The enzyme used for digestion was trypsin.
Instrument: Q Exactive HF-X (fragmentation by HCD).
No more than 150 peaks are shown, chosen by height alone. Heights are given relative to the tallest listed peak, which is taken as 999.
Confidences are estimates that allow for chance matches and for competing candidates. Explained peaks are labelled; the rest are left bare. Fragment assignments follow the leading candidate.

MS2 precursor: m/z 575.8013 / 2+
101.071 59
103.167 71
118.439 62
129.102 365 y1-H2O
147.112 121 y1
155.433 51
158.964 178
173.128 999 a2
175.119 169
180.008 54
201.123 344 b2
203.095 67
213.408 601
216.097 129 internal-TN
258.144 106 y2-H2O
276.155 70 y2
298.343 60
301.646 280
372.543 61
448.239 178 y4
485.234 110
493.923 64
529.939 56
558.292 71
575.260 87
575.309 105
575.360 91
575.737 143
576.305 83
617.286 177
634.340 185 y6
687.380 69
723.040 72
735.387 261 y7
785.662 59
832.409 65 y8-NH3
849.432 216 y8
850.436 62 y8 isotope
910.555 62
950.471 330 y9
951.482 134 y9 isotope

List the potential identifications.
SLTNTSVTAEK - 99%